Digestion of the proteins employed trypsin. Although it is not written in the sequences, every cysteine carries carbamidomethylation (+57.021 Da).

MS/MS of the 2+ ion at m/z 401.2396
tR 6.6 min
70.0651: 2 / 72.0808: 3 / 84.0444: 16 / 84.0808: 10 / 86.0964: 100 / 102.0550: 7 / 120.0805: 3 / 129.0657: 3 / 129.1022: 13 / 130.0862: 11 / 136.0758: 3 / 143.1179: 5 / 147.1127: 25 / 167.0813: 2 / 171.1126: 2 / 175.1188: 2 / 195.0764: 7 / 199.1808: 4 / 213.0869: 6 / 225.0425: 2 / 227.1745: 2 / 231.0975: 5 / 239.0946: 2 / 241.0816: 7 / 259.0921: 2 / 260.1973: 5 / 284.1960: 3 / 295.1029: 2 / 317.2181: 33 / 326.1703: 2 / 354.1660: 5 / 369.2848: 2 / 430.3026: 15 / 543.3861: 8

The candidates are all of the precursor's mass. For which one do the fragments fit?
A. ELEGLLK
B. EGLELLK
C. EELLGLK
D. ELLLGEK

C: EELLGLK.

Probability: 0.95
Matched peaks: E-H2O immonium 84.0444; K-NH3 immonium 84.0808; L/I immonium 86.0964; a1+ 102.0550; y1-H2O+ 129.1022; y1-NH3+ 130.0862; internal LG-CO 143.1179; y1+ 147.1127; internal LG 171.1126; internal LL-CO 199.1808; internal LL 227.1745; a2+ 231.0975; b2-H2O+ 241.0816; b2+ 259.0921; y2+ 260.1973; internal LLG 284.1960; y3+ 317.2181; b3-H2O+ 354.1660; y4+ 430.3026; y5+ 543.3861